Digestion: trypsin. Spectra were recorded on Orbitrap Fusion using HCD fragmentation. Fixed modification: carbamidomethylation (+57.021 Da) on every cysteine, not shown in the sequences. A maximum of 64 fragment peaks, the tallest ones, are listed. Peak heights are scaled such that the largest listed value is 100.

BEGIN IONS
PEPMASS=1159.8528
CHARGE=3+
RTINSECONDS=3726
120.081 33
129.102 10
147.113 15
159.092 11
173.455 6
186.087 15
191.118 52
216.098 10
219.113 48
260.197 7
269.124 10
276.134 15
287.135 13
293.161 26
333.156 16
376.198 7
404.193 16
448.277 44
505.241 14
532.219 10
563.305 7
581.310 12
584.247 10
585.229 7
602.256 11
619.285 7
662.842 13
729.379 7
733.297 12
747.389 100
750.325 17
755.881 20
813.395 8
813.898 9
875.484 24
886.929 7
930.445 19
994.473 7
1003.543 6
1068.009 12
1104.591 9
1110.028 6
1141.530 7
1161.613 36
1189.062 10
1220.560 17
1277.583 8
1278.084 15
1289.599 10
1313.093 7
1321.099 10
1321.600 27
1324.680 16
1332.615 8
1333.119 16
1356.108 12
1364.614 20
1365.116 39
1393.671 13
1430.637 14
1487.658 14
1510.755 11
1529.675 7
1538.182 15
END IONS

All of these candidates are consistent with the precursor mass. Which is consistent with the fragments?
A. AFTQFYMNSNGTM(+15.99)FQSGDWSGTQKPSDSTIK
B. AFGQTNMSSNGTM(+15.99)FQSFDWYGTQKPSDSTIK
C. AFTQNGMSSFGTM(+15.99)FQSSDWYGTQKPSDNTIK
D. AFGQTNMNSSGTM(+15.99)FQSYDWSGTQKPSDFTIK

Answer: B
Per candidate, the matched b and y ions number 11 for A, 30 for B, 8 for C and 15 for D.

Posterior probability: 99%
Fragment annotation: 120.081 F immonium, 129.102 y1-18, 147.113 y1, 159.092 W immonium, 186.087 int GQ, 191.118 a2, 216.098 int TN, 219.113 b2, 260.197 y2, 269.124 int GQT-18, 276.134 b3, 287.135 int GQT, 333.156 int FGQ, 376.198 a4, 404.193 b4, 448.277 y4, 505.241 b5, 563.305 y5, 581.310 y11(2+), 602.256 b6-17, 619.285 b6, 662.842 y12(2+), 729.379 y7-18, 733.297 b7-17, 747.389 y7, 750.325 b7, 755.881 y13(2+), 813.395 y14(2+), 813.898 y14(2+) iso1, 875.484 y8, 886.929 y15(2+), 930.445 y16(2+), 994.473 y17(2+), 1003.543 y9, 1068.009 y18(2+), 1104.591 y10, 1141.530 y19(2+), 1161.613 y11, 1220.560 y21(2+), 1277.583 y22(2+), 1278.084 y22(2+) iso1, 1321.099 y23(2+), 1321.600 y23(2+) iso1, 1324.680 y12, 1332.615 y24-64(2+), 1333.119 y24-64(2+) iso1, 1356.108 y24-17(2+), 1364.614 y24(2+), 1365.116 y24(2+) iso1, 1510.755 y13